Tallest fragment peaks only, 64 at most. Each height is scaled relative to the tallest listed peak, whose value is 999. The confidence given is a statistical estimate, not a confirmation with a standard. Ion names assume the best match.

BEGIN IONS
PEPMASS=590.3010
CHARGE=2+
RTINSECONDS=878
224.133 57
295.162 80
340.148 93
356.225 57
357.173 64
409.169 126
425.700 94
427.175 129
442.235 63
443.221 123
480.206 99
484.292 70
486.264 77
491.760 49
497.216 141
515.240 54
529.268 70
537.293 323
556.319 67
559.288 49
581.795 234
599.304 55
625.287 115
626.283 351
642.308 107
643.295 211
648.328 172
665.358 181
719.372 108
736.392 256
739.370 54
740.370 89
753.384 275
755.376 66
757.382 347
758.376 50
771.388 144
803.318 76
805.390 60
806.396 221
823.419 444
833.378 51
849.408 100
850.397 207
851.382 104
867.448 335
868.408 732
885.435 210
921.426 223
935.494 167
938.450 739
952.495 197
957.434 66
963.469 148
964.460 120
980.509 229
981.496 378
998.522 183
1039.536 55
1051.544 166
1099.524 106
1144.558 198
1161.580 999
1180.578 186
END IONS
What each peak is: y2 (295.16), y4 (537.29), y5 (665.36), y6 (736.39), y7 (823.42), y8 (938.45), y9 (1051.54), b3 (357.17), b5 (515.24), b6 (643.30), b7 (771.39), b8 (885.44), b8²⁺ (443.22), b9 (998.52), y5-NH3 (648.33), y6-NH3 (719.37), y7-NH3 (806.40), y8-NH3 (921.43), b2-H2O (224.13), b3-NH3 (340.15), b4-NH3 (427.18), b6-H2O (625.29), b6-NH3 (626.28), b7-H2O (753.38), b8-NH3 (868.41), b9-H2O (980.51), b9-NH3 (981.50), p-NH3²⁺ (581.80), int KNL (356.23), int AQKN (442.24)
Candidate peptides:
#1 QLDSAQKNLY 0.99
Elemental formula: C51H82N14O18; Mass error: -4.8 ppm; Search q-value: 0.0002; Residues whose order the peaks leave open: none

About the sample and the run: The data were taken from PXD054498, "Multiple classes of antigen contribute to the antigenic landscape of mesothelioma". The sample is from Homo sapiens. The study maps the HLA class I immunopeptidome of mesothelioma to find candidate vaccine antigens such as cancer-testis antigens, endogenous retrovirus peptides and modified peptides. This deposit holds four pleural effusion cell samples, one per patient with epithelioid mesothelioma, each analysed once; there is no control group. The sample: material: pleural effusion cells; clinical group: epithelioid malignant pleural mesothelioma; extract: HLA class I peptides (W6/32 immunoprecipitation). Peptides analyzed as is, no protease digest. Spectra from Bruker Daltonics timsTOF series.